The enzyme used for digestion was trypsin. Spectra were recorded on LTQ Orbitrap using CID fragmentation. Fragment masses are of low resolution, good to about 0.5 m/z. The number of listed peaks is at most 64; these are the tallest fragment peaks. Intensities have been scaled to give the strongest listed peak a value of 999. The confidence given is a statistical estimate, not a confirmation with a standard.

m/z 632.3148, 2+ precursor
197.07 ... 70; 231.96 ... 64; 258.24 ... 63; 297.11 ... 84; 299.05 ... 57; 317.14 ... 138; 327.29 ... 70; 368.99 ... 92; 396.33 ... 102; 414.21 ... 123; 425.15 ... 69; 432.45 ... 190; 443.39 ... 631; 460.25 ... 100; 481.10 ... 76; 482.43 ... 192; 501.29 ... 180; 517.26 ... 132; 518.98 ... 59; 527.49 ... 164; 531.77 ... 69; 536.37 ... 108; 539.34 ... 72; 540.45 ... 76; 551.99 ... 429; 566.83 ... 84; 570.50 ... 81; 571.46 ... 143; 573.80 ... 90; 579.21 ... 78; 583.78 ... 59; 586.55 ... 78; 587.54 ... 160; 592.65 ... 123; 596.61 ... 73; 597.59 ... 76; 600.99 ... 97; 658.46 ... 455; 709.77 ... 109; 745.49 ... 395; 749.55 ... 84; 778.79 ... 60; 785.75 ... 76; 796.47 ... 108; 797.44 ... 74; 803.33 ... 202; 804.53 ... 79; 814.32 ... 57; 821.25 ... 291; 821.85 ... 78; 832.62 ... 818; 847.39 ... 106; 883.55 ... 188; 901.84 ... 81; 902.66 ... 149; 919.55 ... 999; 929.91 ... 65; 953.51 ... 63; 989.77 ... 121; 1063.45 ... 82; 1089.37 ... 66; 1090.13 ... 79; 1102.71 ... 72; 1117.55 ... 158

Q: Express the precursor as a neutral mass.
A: The value is 1262.615 Da, the product of (m/z − 1.00728) and 2.

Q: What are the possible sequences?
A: {"SSGLSSSSQPAGAK": "secure, 99%"}

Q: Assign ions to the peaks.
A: {"y3-NH3": 258.24, "a4": 317.14, "b4-H2O": 327.29, "b5-H2O": 414.21, "b5": 432.45, "y5": 443.39, "y10++": 460.25, "b6-H2O": 501.29, "y6": 571.46, "y7": 658.46, "y8": 745.49, "b9-H2O": 803.33, "y9": 832.62, "y10": 919.55, "b11": 989.77, "b13": 1117.55}

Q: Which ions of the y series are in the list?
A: y5, y6, y7, y8, y9 and y10.

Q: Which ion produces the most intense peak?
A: The ion at m/z 919.55 is y10, corresponding to the last 10 residues (SSSSQPAGAK), charge 1+.

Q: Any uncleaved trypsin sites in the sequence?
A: No, none.